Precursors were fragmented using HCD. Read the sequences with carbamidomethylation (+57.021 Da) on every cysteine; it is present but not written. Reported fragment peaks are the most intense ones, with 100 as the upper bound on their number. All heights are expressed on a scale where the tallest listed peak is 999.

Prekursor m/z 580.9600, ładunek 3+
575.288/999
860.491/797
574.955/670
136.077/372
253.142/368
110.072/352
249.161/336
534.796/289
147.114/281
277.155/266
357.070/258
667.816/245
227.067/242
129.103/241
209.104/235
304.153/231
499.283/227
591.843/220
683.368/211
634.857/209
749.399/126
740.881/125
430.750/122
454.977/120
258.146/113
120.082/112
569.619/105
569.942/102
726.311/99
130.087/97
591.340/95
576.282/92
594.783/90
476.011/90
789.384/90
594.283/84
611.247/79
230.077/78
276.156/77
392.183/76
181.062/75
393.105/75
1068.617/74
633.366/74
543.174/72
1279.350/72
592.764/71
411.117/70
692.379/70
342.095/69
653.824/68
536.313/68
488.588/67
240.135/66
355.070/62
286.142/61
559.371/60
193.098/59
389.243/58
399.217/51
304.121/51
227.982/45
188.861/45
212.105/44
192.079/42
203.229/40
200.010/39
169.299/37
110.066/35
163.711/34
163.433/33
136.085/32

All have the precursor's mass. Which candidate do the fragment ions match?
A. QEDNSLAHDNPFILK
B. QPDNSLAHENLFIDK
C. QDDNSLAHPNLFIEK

C, sequence QDDNSLAHPNLFIEK.

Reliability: very strong, 99%
Interpreted peaks: 575.29 is precursor-NH3+++, 860.49 is y7, 574.96 is precursor-H2O+++, 110.07 is Imm-H, 534.80 is y9++, 147.11 is y1, 667.82 is b12-H2O++, 227.07 is b2-NH3, 129.10 is y1-H2O, 209.10 is internal AH, 499.28 is y8++, 683.37 is y12-NH3++, 634.86 is y11++, 749.40 is y13++, 740.88 is y13-NH3++, 430.75 is y7++, 258.15 is y2-H2O, 120.08 is Imm-F, 726.31 is b7-H2O, 130.09 is y1-NH3, 591.34 is y10++, 594.78 is b11-NH3++, 789.38 is b14-NH3++, 594.28 is b11-H2O++, 230.08 is internal DN, 276.16 is y2, 543.17 is b5-NH3, 342.10 is b3-NH3, 536.31 is y4, 389.24 is y3, 212.11 is internal PN